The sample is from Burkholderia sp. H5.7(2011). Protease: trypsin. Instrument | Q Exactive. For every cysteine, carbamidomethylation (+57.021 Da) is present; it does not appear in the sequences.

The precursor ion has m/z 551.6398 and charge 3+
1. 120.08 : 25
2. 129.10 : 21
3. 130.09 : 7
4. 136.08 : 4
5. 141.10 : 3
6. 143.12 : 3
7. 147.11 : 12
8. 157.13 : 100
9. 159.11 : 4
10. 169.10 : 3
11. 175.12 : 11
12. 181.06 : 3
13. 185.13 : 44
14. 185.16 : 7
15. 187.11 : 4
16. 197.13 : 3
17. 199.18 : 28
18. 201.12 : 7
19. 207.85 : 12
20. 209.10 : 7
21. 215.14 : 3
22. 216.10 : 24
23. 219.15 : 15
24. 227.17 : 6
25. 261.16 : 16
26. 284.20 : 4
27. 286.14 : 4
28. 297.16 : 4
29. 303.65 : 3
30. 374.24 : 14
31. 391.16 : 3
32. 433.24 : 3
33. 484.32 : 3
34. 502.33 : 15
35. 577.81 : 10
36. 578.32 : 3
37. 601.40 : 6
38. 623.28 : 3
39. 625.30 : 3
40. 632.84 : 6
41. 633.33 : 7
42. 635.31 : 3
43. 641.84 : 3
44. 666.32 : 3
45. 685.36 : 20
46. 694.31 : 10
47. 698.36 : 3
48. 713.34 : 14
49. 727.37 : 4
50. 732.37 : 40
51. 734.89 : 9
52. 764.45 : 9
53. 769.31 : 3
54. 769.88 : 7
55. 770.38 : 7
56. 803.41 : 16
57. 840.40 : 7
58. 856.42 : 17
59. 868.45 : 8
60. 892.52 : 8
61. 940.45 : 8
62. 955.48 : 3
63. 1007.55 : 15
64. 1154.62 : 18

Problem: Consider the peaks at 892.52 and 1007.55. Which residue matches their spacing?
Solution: With a residue mass of 115.03, aspartate (D) matches the gap of 115.03.

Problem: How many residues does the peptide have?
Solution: The peptide has 14 residues.

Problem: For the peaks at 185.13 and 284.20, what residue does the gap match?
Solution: Difference 99.07, in line with valine (V) (residue mass 99.07).

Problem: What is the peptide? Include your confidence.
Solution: {"AIVSQFDQYVKLNK": "very high, 99%"}

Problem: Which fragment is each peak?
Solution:
147.11	y1
261.16	y2
374.24	y3
502.33	y4
601.40	y5
892.52	y7
1007.55	y8
1154.62	y9
577.81	y9 2+
641.84	y10 2+
685.36	y11 2+
734.89	y12 2+
185.13	b2
284.20	b3
129.10	y1-H2O
130.09	y1-NH3
484.32	y4-H2O
632.84	y10-H2O 2+
633.33	y10-NH3 2+
157.13	a2
159.11	int VS-CO
169.10	int VS-H2O
187.11	int VS
216.10	int SQ
391.16	int QFD
120.08	immonium F
136.08	immonium Y

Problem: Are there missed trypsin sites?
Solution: The sequence shows 1: after K11.

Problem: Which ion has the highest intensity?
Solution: At m/z 157.13 the ion is a2, which denotes the first 2 residues (AI), charge 1+, minus CO.